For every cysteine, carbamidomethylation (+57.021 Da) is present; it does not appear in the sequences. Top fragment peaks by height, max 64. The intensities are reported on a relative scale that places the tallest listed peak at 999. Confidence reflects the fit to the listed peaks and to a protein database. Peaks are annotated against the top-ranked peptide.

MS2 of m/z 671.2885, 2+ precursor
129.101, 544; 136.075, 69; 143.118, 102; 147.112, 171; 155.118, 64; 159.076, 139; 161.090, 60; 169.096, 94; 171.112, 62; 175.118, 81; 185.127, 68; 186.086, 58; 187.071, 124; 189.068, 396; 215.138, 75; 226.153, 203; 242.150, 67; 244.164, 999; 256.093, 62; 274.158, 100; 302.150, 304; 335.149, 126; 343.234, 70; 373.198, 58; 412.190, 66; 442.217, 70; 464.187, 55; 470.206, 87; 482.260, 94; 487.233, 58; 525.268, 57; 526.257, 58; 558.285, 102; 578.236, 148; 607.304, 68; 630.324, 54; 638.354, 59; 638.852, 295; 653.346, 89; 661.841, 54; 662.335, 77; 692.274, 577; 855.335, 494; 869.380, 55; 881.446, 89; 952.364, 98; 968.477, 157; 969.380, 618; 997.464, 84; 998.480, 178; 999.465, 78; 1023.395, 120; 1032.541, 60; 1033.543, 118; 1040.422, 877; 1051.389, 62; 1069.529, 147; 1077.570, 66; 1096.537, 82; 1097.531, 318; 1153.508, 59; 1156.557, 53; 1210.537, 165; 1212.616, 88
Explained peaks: y8+ = 1040.42 | y7+ = 969.38 | y5+ = 692.27 | y6+ = 855.34 | b2+ = 189.07 | b3+ = 302.15 | y10+ = 1210.54 | y4+ = 578.24 | y2+ = 335.15 | y8-NH3+ = 1023.40 | int. GI-CO = 143.12 | a3+ = 274.16 | y7-NH3+ = 952.36 | b5-NH3+ = 470.21 | y1+ = 175.12 | Y immonium = 136.08 | int. IA = 185.13 | int. GIA = 242.15 | int. GI = 171.11 | y9+ = 1153.51 | int. AN = 186.09 | b4+ = 373.20 | b5+ = 487.23 | y3+ = 464.19
What it could be: {"MGIANYNNECR": "firm"}
Chemical formula: C53H84N18O19S2
Calculated mass: 1340.5602 Da
Precursor error: +1.7 ppm
Explained intensity: 47%
Bonds covered: 10 of 10
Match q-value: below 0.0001
Protein match: Isoleucine--tRNA ligase, cytoplasmic (iars-1, Q21926)
Measured neutral mass: 1340.562 Da

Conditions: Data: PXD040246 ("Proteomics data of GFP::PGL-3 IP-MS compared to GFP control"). Sample species: Caenorhabditis elegans. Recorded for this sample: material: embryos; treatment: heat stress (26 °C); extract: GFP-Trap immunoprecipitation. Digestion protease: trypsin. Data were collected with HCD fragmentation on Orbitrap Exploris 480.